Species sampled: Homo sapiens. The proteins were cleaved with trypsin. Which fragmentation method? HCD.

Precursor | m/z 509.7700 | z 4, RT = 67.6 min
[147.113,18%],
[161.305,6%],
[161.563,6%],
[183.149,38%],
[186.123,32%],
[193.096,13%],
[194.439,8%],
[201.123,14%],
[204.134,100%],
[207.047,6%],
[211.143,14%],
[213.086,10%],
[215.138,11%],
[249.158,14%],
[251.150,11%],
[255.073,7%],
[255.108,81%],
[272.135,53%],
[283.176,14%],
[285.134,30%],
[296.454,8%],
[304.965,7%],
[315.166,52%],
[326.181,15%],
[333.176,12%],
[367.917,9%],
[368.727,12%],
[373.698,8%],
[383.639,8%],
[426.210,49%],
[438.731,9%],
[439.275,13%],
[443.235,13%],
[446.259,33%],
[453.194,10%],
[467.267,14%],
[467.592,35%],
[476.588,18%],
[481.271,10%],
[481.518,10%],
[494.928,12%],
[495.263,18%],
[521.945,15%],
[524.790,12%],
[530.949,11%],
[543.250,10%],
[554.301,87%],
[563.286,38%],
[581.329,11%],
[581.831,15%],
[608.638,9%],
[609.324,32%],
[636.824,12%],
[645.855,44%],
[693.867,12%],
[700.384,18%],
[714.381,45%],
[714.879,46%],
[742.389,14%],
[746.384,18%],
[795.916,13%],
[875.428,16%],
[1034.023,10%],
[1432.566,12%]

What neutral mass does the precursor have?
Evaluating 4 × (m/z − 1.00728) gives 2035.051 Da.

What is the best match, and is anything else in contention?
{"DRPGKPLFHLEHYIEGK": "probable"}

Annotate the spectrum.
147.113  y1
204.134  y2
333.176  y3
446.259  y4
609.324  y5
746.384  y6
373.698  y6^2
875.428  y7
563.286  y9^2
636.824  y10^2
494.928  y12^3
272.135  b2
426.210  b4
554.301  b5
326.181  b6^2
524.790  b9^2
581.329  b10^2
645.855  b11^2
714.381  b12^2
476.588  b12^3
795.916  b13^2
530.949  b13^3
186.123  y2-H2O
315.166  y3-H2O
255.108  b2-NH3
183.149  internal PL-CO
211.143  internal PL
251.150  internal HL
283.176  internal PGK
285.134  internal FH
439.275  internal RPGK
495.263  y12^3 M+1
581.831  b10^2 M+1
714.879  b12^2 M+1

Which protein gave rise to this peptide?
Eukaryotic elongation factor 2 kinase (EEF2K, O00418), residues 219 to 235.

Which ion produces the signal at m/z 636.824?
The ion observed at m/z 636.824 is y10^2. It represents the last 10 residues (FHLEHYIEGK), charge 2+.

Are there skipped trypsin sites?
None were missed.